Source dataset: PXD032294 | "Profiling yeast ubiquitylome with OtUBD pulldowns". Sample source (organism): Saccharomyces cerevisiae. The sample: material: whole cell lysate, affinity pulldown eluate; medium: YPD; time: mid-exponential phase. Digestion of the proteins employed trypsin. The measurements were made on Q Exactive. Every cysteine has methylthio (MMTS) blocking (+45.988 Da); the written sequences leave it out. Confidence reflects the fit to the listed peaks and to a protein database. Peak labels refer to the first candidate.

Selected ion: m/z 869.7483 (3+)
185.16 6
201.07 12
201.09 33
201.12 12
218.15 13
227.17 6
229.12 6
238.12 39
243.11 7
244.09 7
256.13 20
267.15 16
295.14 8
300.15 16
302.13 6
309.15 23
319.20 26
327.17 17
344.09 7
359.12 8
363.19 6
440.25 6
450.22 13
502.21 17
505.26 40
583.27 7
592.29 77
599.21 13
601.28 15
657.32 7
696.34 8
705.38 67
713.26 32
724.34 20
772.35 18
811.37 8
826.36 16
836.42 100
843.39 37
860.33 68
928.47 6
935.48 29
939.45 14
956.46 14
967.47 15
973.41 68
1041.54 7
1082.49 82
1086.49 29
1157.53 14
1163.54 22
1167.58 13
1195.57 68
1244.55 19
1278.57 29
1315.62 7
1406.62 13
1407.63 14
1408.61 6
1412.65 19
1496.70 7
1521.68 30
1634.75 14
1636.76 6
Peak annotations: 1082.49 [b9]; 973.41 [y8]; 1195.57 [b10]; 860.33 [y7]; 238.12 [internal PAS-H2O]; 713.26 [y6]; 1086.49 [y9]; 724.34 [b5]; 256.13 [internal PAS]; 1412.65 [y13]; 1244.55 [y11]; 327.17 [internal PASA]; 967.47 [b8]; 1157.53 [y10]; 450.22 [y4]; 599.21 [y5]; 1167.58 [a10]; 811.37 [b6]; 440.25 [internal PASAI]; 363.19 [y3]
Hits:
1. YFYHLSGVDIPASAILFNCSTDK | very high, 99%
Intensity explained: 40%
Backbone bonds with an ion: 14 of 22
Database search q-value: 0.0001
Protein: Uncharacterized peptidase YFR006W (YFR006W, P43590)
Taxon: Saccharomyces cerevisiae
Stretches of unproven order: Y1-L5, G7-V8, P11-A12, T21-K23